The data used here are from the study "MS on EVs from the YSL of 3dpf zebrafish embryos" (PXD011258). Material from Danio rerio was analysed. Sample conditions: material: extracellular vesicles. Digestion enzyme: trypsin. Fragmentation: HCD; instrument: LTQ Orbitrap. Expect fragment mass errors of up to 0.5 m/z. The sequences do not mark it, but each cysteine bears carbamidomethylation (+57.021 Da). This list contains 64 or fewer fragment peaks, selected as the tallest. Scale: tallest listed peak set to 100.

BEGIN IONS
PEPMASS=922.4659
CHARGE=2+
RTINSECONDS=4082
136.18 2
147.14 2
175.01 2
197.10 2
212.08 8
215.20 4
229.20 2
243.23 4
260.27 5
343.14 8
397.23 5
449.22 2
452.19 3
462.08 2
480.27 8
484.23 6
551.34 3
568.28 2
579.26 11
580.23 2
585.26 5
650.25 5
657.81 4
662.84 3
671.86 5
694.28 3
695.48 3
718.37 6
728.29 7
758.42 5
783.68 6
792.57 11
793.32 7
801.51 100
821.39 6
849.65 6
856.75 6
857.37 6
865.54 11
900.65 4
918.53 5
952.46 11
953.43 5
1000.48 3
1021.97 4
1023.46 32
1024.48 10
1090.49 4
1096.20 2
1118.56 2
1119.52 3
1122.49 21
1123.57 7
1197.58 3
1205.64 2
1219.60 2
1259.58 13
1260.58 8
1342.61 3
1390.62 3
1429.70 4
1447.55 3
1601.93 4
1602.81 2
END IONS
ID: IEPNMHVASFAYSHIK (prob. 99%)
Formula: C84H126N22O23S | Precursor error: +4.6 ppm | Bond coverage: 13 of 15 | Observed mass: 1842.917 Da | Stretches of unproven order: I1-E2, P3-N4
What each peak is: 147.14 y1 +K, 260.27 y2 +I, 397.23 y3 +H, 484.23 y4 +S, 718.37 y6 +AY, 865.54 y7 +F, 952.46 y8 +S, 1023.46 y9 +A, 1122.49 y10 +V, 1259.58 y11 +H, 1390.62 y12 +M, 801.51 y14++ +PN, 585.26 b5, 821.39 b7 +HV, 1197.58 b11, 1447.55 b13 +YS, 792.57 y14-H2O++, 568.28 b5-NH3, 1342.61 b12-H2O, 1429.70 b13-H2O, 215.20 a2, 694.28 a6, 136.18 imm(Y), 953.43 y8 iso1, 1024.48 y9 iso1, 1123.57 y10 iso1, 1260.58 y11 iso1